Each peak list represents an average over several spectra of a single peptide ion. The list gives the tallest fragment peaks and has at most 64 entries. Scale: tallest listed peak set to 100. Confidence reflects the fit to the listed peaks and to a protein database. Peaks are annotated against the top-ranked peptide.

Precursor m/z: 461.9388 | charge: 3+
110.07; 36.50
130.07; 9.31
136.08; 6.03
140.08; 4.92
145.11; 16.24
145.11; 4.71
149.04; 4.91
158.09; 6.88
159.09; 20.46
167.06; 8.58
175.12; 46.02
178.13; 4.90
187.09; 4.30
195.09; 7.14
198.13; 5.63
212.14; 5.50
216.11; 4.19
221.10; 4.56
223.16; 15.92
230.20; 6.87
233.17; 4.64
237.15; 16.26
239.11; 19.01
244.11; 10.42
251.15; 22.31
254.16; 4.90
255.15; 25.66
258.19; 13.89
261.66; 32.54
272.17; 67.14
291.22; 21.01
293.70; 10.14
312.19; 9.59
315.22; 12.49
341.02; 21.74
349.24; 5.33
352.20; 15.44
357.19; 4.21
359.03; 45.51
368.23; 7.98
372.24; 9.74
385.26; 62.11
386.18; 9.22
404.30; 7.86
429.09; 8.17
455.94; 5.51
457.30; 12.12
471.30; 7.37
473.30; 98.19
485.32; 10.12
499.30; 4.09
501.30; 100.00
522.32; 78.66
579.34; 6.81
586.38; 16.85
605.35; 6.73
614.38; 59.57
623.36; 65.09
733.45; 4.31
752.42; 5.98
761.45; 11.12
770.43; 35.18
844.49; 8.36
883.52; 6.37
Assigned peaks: y1+ (175.12); y2+ (272.17); y3+ (385.26); y4+ (522.32); y4++ (261.66); y5+ (623.36); y5++ (312.19); y6+ (770.43); y7+ (883.52); b1+ (258.19); b2+ (315.22); b3+ (501.30); b4+ (614.38); b5+ (761.45); b9++ (605.35); y1-NH3+ (158.09); y2-H2O+ (254.16); y2-NH3+ (255.15); y3-NH3+ (368.23); y6-H2O+ (752.42); b6-H2O+ (844.49); a1+ (230.20); a3+ (473.30); a4+ (586.38); a5+ (733.45); p-H2O+++ (455.94); internal GW-CO (216.11); internal TH-H2O (221.10); internal HL-CO (223.16); internal TH (239.11); internal GW (244.11); internal HL (251.15); internal THL (352.20); internal GWI (357.19); internal FTH (386.18); immonium H (110.07); immonium W (159.09); whole tag (145.11)
Ranked matches: {"[+144.1021]-IGWIFTHLPR": 0.99}
Mods: an iTRAQ 4-plex tag on the N-terminus | Formula: C65[13C]3H102N17[15N]O13 | Theoretical neutral mass: 1382.7945 Da | Bond coverage: 9 of 9

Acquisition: The sample comes from Plasmodium falciparum. Fragmentation type: HCD.